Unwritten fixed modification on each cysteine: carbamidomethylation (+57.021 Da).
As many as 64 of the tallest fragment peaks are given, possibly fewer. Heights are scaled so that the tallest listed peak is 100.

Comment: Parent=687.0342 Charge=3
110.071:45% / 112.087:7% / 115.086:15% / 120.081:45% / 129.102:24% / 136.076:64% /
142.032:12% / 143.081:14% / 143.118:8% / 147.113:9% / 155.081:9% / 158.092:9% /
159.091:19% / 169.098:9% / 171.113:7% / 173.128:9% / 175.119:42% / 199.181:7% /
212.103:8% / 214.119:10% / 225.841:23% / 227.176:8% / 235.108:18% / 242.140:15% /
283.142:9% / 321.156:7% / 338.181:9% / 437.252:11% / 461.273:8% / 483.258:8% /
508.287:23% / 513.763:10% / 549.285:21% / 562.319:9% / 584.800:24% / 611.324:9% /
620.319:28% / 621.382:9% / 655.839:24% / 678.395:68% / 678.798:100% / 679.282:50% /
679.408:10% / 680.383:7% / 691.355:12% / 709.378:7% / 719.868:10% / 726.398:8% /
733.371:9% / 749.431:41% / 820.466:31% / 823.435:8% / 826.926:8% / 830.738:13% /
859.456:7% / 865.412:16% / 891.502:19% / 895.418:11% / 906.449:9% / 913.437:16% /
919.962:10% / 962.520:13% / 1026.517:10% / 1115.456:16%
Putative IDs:
#1 GPGTAVGATGSGIAAAAAGLAVYR	98%
Mods: none
Error: -2.4 ppm
Explained intensity: 36%
Bond coverage: 15 of 23
Species: Homo sapiens
Order taken from the database: G1-P2, T4-V6, G7-A8, T9-G12
Ions assigned: 678.395 is y6; 136.076 is imm. Y; 175.119 is y1; 749.431 is y7; 820.466 is y8; 508.287 is y4; 891.502 is y9; 913.437 is b12; 895.418 is b12-H2O; 437.252 is y3; 1026.517 is b13; 214.119 is int AAA; 611.324 is b8; 621.382 is y5; 338.181 is y2; 158.092 is y1-NH3; 155.081 is b2; 212.103 is b3; 483.258 is b6; 321.156 is y2-NH3; 112.087 is imm. R-NH3

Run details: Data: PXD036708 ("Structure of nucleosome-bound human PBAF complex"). Sample from Homo sapiens. Recorded for this sample: strain: Expi293F; material: purified recombinant PBAF complex bound to acetylated nucleosome; treatment: DSS cross-linking with ADP-BeF3. Proteins were digested with trypsin. Acquisition details: instrument Q Exactive, fragmentation HCD.